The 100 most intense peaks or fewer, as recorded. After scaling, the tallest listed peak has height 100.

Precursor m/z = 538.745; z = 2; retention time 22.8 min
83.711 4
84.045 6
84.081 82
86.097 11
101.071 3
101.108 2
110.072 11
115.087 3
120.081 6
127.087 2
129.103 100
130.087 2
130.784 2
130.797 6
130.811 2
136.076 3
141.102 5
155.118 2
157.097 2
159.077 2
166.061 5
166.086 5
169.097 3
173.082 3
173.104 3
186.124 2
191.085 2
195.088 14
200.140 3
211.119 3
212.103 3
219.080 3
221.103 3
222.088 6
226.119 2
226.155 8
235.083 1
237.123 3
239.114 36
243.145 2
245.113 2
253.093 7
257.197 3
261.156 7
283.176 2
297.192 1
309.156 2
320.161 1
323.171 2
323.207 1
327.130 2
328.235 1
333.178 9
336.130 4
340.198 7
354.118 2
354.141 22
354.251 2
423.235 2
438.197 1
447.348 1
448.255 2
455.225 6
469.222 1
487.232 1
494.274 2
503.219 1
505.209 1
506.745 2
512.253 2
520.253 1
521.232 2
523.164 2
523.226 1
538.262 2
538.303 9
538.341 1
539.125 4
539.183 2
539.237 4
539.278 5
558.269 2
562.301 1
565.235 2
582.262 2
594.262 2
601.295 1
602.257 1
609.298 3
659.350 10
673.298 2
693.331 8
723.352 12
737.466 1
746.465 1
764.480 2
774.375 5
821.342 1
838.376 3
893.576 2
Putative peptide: THDPNKM(+15.99)AF 99%
Modifications: oxidation on M7; Elemental formula: C46H69N13O15S; Monoisotopic mass: 1075.4757 Da; Backbone bonds with an ion: 6 of 8; Taxon: Homo sapiens; Observed mass: 1075.475 Da; Residues the ladder does not order: T1-H2, P4-N5
Assigned peaks: 84.081 [imm K-NH3], 101.108 [imm K], 110.072 [imm H], 120.081 [imm F], 166.086 [y1], 211.119 [a2], 221.103 [b2-H2O], 237.123 [y2], 239.114 [b2], 320.161 [y3-CH4SO], 327.130 [int. DPN], 336.130 [b3-H2O], 340.198 [int. PNK], 354.141 [b3], 448.255 [y4-CH4SO], 455.225 [int. DPNK], 487.232 [int. PNKM(+15.99)], 506.745 [prec-CH4SO 2+], 512.253 [y4], 558.269 [int. PNKM(+15.99)A], 562.301 [y5-CH4SO], 565.235 [b5], 659.350 [y6-CH4SO], 693.331 [b6], 723.352 [y6], 774.375 [y7-CH4SO], 821.342 [y7-NH3], 838.376 [y7]

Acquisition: Biological source: Homo sapiens. Enzyme field: none; sample not digested. These spectra were measured on Q Exactive HF.